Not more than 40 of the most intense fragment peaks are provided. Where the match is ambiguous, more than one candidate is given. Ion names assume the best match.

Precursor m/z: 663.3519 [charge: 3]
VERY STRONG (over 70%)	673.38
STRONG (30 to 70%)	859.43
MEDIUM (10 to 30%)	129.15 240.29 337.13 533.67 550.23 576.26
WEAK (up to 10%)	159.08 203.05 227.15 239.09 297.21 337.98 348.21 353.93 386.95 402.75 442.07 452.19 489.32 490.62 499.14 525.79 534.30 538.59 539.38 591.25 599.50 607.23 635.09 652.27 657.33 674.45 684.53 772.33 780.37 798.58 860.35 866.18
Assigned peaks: 489.32 [y4+], 576.26 [y5+], 673.38 [y6+], 337.13 [y6++], 772.33 [y7+], 859.43 [y8+], 129.15 [b2++], 635.09 [y12-H2O++], 239.09 [b2-H2O+], 442.07 [b4-NH3+], 657.33 [p-H2O+++], 674.45 [y6+ isotope], 860.35 [y8+ isotope]
Candidates, best first:
#1 QQDSDKLNSLSVPSVSKR - strong, 90%
Monoisotopic mass: 1987.0334 Da | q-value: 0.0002 | Measured neutral mass: 1987.034 Da

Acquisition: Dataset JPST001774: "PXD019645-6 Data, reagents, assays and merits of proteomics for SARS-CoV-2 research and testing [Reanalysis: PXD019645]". Cell line lysates digested to peptides, analysed on an Orbitrap Fusion Lumos; includes stable isotope labelled and PRM assays; these runs are reprocessed search results. The protein sample was treated with trypsin for digestion. Tandem mass spectra were obtained on Orbitrap Fusion Lumos. Fragments were measured at unit resolution, so match them within 0.5 m/z.